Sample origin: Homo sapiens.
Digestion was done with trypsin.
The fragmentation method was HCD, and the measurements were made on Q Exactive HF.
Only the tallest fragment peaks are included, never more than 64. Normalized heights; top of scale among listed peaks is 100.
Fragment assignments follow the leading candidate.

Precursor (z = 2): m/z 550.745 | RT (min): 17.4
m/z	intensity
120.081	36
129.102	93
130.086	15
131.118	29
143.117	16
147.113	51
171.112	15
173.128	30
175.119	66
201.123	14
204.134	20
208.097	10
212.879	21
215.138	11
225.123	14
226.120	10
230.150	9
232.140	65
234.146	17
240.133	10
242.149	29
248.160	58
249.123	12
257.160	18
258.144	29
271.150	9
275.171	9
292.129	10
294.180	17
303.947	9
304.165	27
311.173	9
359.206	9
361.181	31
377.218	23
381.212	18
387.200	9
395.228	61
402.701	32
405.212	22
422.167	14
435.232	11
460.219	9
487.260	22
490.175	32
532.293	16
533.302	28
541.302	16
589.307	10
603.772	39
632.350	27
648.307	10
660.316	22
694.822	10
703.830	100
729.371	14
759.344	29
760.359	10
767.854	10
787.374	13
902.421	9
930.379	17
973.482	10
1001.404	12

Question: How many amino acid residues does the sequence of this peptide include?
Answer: It contains 9 residues.

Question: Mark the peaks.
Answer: 175.119 -> y1, 232.140 -> y2, 120.081 -> immonium F, 361.181 -> y3, 930.379 -> y7, 143.117 -> a2, 171.112 -> b2, 1001.404 -> y8, 589.307 -> b5

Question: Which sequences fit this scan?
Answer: VAFRDC[+47.9847]EGR [90%]